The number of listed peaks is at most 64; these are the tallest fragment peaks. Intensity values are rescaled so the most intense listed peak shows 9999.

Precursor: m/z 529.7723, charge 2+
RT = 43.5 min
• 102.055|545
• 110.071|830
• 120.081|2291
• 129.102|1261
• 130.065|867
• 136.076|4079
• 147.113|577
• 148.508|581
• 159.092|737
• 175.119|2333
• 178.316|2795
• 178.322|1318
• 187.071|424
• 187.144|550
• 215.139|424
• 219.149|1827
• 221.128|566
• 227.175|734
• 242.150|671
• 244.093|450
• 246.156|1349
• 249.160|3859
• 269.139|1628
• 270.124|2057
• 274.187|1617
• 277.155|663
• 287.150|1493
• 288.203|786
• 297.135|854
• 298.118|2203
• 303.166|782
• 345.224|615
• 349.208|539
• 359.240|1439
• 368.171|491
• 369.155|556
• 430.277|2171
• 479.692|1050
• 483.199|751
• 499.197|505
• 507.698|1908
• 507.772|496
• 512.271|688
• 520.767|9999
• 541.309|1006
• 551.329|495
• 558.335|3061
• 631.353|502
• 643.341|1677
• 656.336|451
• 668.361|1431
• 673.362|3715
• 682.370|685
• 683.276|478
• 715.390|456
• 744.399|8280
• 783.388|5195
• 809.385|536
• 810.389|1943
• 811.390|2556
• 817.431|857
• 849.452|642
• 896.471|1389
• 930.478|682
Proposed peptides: {"QWADQALAR": "99%"}
Modifications: none; Theoretical neutral mass: 1057.5305 Da; Precursor mass error: -0.4 ppm; Share of listed intensity explained: 44%; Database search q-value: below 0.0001; Order taken from the database: none
Peaks accounted for:
y1: 175.119
y2: 246.156
y3: 359.240
y4: 430.277
y5: 558.335
y6: 673.362
y7: 744.399
y8: 930.478
y5-NH3: 541.309
y6-NH3: 656.336
b2-H2O: 297.135
b2-NH3: 298.118
b3-H2O: 368.171
b3-NH3: 369.155
b4-H2O: 483.199
b6-NH3: 683.276
a2: 287.150
precursor-H2O++: 520.767
int(AD): 187.071
int(DQ): 244.093
W immonium: 159.092

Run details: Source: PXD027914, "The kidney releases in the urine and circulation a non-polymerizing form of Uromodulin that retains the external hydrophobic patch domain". Experimental condition: organism: Homo sapiens; method: Orbitrap Fusion Lumos, trypsin digest, EThcD. Digestion protease: trypsin. Method used for fragmentation: HCD.